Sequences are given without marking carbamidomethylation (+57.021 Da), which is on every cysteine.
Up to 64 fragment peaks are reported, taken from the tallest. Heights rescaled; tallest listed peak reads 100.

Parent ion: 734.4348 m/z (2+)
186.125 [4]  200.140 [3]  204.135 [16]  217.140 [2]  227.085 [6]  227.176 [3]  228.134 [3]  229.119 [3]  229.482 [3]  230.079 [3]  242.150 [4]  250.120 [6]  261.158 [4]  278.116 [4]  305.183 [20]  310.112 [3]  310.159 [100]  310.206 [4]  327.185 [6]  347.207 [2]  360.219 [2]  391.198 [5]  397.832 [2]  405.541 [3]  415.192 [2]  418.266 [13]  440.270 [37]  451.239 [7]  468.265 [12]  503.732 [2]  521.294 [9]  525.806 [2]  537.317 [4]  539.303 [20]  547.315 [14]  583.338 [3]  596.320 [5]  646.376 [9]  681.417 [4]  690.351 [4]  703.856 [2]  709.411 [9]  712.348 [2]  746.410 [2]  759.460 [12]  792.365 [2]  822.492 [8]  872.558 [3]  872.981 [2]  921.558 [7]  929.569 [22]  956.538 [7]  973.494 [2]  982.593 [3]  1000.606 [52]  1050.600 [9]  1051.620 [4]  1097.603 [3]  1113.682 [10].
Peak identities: y2 at 204.135, y3 at 305.183, y4 at 418.266, y5 at 547.315, y6 at 646.376, y7 at 759.460, y8 at 872.558, y9 at 929.569, y10 at 1000.606, y11 at 1113.682, b2 at 468.265, b3 at 539.303, b4 at 596.320, b5 at 709.411, b6 at 822.492, b7 at 921.558, b8 at 1050.600, b8++ at 525.806, y2-H2O at 186.125, y10-H2O at 982.593, b2-NH3 at 451.239, b3-H2O at 521.294, a1 at 327.185, a2 at 440.270, a5 at 681.417, internal-IL at 227.176, internal-VE at 229.119, internal-LAG at 242.150
Best hit: K[Biotin]LAGILVELTGK - 0.90
Calculated mass: 1466.8531 Da
Error: +1.3 ppm
Intensity explained: 62%
Cleavages seen: 10 of 11
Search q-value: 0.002
Measured neutral mass: 1466.855 Da
Stretches of unproven order: G11-K12

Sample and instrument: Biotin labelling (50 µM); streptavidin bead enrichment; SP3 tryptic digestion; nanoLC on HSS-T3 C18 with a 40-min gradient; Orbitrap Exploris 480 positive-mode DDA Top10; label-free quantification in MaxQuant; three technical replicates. Conditions of this sample: organism: Plasmodium falciparum; strain: NF54; extract: streptavidin pull-down of biotinylated proteins; method: nanoLC-MS/MS Orbitrap Exploris 480 DDA positive mode. The enzyme used for digestion was trypsin. Fragment ions were generated by HCD.